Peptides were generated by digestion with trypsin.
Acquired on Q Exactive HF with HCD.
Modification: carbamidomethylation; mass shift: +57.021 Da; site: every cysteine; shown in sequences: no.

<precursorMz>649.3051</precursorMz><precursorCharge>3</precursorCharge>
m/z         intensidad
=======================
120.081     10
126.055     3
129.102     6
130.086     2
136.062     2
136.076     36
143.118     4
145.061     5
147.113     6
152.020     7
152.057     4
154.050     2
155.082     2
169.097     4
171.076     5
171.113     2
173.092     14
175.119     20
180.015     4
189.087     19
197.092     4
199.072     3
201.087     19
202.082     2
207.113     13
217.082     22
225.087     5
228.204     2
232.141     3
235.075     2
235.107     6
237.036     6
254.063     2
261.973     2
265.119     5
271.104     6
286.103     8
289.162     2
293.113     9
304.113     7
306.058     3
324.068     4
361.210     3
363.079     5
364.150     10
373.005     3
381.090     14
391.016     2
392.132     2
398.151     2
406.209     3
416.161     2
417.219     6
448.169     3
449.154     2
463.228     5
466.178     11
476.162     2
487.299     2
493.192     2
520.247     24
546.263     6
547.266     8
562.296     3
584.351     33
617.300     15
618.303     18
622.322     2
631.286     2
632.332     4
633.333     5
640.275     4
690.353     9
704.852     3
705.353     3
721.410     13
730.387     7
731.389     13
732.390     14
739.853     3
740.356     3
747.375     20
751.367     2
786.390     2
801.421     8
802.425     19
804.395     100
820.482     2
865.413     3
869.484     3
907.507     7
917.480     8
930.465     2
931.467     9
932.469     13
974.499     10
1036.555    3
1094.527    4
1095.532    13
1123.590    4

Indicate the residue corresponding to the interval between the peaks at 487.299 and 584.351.
With a residue mass of 97.053, proline (P) matches the gap of 97.052.

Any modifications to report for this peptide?
No, none to report.

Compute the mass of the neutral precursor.
1944.893 Da, found by subtracting 1.00728 from the m/z and multiplying the difference by 3.

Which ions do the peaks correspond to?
[(584.35, "y(5)"), (217.08, "b(2)"), (175.12, "y(1)"), (189.09, "a(2)"), (721.41, "y(6)"), (120.08, "imm. F"), (364.15, "internal-ESF"), (286.10, "b(3)-H2O"), (304.11, "b(3)"), (907.51, "y(8)"), (1123.59, "y(10)"), (361.21, "y(6)(2+)"), (740.36, "y(14)-NH3(2+) isotope"), (739.85, "y(14)-NH3(2+)"), (562.30, "y(10)(2+)"), (199.07, "b(2)-H2O"), (705.35, "y(13)(2+) isotope"), (704.85, "y(13)(2+)"), (1036.56, "y(9)"), (865.41, "y(16)(2+)"), (820.48, "y(7)"), (487.30, "y(4)")]

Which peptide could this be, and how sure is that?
{"SESFSNGNSESVHPALQR": "near certain, 99%"}

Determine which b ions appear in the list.
b2 and b3.